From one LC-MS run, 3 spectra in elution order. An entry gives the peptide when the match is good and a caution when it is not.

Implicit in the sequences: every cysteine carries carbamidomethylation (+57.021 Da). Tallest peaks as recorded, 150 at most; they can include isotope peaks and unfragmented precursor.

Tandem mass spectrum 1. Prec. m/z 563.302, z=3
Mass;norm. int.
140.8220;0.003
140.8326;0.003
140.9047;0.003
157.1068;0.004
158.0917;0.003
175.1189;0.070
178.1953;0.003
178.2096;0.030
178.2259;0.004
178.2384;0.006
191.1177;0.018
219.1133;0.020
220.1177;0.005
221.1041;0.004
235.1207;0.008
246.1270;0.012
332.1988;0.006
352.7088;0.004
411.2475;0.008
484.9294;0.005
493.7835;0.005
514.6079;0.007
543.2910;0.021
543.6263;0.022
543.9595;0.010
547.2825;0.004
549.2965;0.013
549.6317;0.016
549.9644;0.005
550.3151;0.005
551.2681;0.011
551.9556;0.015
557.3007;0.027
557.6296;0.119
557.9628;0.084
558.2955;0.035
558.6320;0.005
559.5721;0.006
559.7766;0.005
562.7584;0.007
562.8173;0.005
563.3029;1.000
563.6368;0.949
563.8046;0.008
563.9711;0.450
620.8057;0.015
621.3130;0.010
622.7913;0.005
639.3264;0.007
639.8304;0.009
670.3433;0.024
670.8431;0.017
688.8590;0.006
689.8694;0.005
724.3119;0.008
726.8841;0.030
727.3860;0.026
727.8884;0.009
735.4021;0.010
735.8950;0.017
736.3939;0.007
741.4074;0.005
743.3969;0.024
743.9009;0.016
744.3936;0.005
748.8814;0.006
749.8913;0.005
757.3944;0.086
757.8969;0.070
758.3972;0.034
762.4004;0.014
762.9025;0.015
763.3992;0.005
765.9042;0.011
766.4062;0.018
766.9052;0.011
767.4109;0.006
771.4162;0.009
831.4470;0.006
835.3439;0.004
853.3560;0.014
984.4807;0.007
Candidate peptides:
  FALVRED[Dehydrated]GGGHRVHR 60%
  FALVRE[Dehydrated]DGGGHRVHR 20%
Observed mass: 1686.884 Da
Annotated peaks for the leading candidate: y1 (175.12); y3 (411.25); y5^2 (352.71); y10^2 (551.27); y13^2 (735.40); b2 (219.11); b3 (332.20); b10 (984.48); b12^2 (639.33); b13^2 (688.86); b14^2 (757.39); y1-17 (158.09); y4-17 (550.32); y11-17^2 (620.81); y12-17^2 (670.34); y13-17^2 (726.88); y14-17^2 (762.40); b14-17^2 (748.88); a2 (191.12); precursor-18^3 (557.30); precursor-17^3 (557.63); precursor^3 (563.30); b2 isotope (220.12); precursor-17^3 isotope (557.96); precursor-17^3 2nd isotope (558.30); precursor-17^3 3rd isotope (558.63); precursor^3 isotope (563.64); precursor^3 2nd isotope (563.97); y11-17^2 isotope (621.31); b12^2 isotope (639.83); y12-17^2 isotope (670.84); y13-17^2 isotope (727.39); y13-17^2 2nd isotope (727.89); b14^2 isotope (757.90); b14^2 2nd isotope (758.40); y14-17^2 isotope (762.90); y14-17^2 2nd isotope (763.40)

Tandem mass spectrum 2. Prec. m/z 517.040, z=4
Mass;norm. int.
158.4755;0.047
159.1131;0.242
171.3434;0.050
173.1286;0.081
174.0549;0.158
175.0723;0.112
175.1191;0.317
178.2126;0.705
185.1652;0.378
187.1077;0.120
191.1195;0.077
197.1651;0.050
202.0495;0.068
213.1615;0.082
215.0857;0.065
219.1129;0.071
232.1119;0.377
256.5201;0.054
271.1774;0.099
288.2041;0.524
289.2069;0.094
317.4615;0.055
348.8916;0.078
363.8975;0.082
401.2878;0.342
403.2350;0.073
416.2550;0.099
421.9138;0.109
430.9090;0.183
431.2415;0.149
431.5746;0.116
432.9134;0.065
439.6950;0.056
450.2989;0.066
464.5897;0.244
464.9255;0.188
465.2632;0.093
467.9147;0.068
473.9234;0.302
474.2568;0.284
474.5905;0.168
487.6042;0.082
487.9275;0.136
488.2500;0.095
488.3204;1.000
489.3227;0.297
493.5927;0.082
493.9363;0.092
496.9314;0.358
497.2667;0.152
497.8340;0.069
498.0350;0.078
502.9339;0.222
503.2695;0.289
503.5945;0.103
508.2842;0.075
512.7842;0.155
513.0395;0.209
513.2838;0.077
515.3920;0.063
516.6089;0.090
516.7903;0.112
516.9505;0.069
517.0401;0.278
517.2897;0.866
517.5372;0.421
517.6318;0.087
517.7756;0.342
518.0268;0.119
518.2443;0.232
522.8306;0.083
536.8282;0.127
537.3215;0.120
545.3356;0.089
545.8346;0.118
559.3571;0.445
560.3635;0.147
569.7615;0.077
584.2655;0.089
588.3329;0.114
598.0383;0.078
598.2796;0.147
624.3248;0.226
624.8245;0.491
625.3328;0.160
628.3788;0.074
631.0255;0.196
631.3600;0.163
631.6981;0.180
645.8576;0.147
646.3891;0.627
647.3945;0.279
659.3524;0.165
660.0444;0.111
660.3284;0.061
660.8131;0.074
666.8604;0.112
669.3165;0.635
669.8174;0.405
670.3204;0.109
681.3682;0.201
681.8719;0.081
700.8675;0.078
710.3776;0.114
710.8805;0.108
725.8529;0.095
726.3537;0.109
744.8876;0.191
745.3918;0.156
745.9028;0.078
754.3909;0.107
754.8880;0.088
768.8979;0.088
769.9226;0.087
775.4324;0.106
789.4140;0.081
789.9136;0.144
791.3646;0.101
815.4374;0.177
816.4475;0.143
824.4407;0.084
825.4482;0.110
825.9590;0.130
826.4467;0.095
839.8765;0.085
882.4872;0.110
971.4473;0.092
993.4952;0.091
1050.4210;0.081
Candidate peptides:
  SSKIIHRIHW[Dioxidation]ESASLLR 90%
Modifications: dioxidation on W10
Observed mass: 2064.131 Da
Order taken from the database: H6-H9
Annotated peaks: y1 (175.12); y2 (288.20); y3 (401.29); y4 (488.32); y5 (559.36); y6 (646.39); y7 (775.43); y8 (993.50); y12^2 (768.90); y13^2 (825.45); y14^3 (588.33); y15^3 (631.03); y16^3 (660.04); b2 (175.07); b4 (416.26); b9^2 (536.83); b10^2 (645.86); b10^3 (430.91); b11^2 (710.38); b11^3 (473.92); b12^3 (502.93); b13^2 (789.41); y2-17 (271.18); y6-18 (628.38); y8-18^2 (488.25); b7-17^2 (403.24); b12-18^2 (744.89); precursor-17^4 (512.78); precursor^4 (517.04); y2 isotope (289.21); b10^3 isotope (431.24); b10^3 2nd isotope (431.57); b11^3 isotope (474.26); b11^3 2nd isotope (474.59); y4 isotope (489.32); b12^3 isotope (503.27); precursor-17^4 isotope (513.04); y5 isotope (560.36); y15^3 isotope (631.36); y15^3 2nd isotope (631.70); y6 isotope (647.39); b11^2 isotope (710.88); b12-18^2 isotope (745.39); b13^2 isotope (789.91)

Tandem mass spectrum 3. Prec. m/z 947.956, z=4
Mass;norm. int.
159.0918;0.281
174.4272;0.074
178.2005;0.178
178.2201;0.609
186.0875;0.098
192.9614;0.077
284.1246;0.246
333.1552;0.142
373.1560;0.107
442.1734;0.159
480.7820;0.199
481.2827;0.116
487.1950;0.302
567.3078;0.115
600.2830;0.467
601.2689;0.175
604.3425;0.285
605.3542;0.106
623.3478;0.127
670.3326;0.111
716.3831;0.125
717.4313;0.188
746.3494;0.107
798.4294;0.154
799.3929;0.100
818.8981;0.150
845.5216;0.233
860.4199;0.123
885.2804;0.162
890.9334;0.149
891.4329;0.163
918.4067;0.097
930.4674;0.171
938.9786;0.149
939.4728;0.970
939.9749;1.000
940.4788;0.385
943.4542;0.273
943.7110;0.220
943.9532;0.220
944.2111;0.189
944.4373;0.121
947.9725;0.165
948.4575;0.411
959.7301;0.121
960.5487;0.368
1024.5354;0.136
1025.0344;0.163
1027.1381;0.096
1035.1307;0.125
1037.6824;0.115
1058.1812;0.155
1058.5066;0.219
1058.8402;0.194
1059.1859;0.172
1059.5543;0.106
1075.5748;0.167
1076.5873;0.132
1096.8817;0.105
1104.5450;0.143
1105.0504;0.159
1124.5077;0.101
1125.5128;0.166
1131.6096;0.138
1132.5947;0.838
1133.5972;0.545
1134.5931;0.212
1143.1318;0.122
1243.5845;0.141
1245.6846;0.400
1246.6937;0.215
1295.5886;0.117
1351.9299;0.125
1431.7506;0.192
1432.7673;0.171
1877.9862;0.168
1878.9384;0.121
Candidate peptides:
  QGFGNIATNTDGKNYCGLPGEYWLGN[Deamidated]DKISQLTR 90%
Modifications: deamidation on N26
Observed mass: 3787.795 Da
Order taken from the database: Q1-G2, G4-I6, A7-Y15, G17-L18, P19-Y22, S30-R34
Annotated peaks: y5 (604.34); y6 (717.43); y7 (845.52); y8 (960.55); y8^2 (480.78); y9 (1075.57); y10 (1132.59); y11 (1245.68); y11^2 (623.35); y12 (1431.75); y12^2 (716.38); y16^2 (939.47); y18^2 (1024.54); y19^2 (1104.55); y28^3 (1058.18); b2 (186.09); b3 (333.16); y16-18^2 (930.47); b4-17 (373.16); b5-17 (487.20); b6-17 (600.28); b7-18 (670.33); precursor-18^4 (943.45); precursor-17^4 (943.71); internal PGE (284.12); internal PGEYWL (746.35); imm. W (159.09); y8^2 isotope (481.28); y16^2 isotope (939.97); y16^2 2nd isotope (940.48); y18^2 isotope (1025.03); y28^3 isotope (1058.51); y28^3 2nd isotope (1058.84); y9 isotope (1076.59); y19^2 isotope (1105.05); y10 isotope (1133.60); y10 2nd isotope (1134.59); y11 isotope (1246.69)

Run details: This one is from Macaca mulatta. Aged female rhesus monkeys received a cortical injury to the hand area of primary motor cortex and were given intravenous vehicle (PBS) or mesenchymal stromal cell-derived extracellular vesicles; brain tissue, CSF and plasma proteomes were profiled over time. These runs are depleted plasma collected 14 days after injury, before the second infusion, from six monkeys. Conditions of this sample: material: depleted plasma; health: cortical injury of primary motor cortex; time: 14 days after injury (before second infusion). For digestion, trypsin was used. Acquisition details: instrument Orbitrap Fusion Lumos, fragmentation HCD.